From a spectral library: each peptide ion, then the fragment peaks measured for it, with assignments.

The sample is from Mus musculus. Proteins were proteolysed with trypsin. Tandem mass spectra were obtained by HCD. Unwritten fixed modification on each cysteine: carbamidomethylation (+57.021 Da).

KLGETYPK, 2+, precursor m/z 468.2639
(101.108 8) [a1] (102.055 5) [immonium E] (110.072 7) (120.081 8) (129.102 100) [y1-H2O] (130.065 3) (130.086 14) [y1-NH3] (136.076 22) [immonium Y]
(147.113 24) [y1] (159.092 2) (183.113 5) (187.072 4) [int(GE)] (197.165 13) (204.134 6) (213.087 2) (224.176 4) [b2-H2O]
(225.160 3) [b2-NH3] (226.155 17) [y2-H2O] (242.187 2) [b2] (244.166 76) [y2] (247.144 4) (270.108 7) [int(GET-H2O)] (288.119 11) [int(GET)] (291.166 2)
(300.156 2) [int(LGE)] (383.192 4) (401.203 4) [int(LGET)] (405.176 3) (407.229 9) [y3] (433.173 5) (508.277 6) [y4] (511.288 3) [b5-H2O]
(529.299 3) [b5] (536.271 3) (546.256 2) (664.367 4) [a6] (674.352 3) [b6-H2O] (692.362 7) [b6] (694.341 26) [y6] (807.425 22) [y7]
Estimated probability: 99%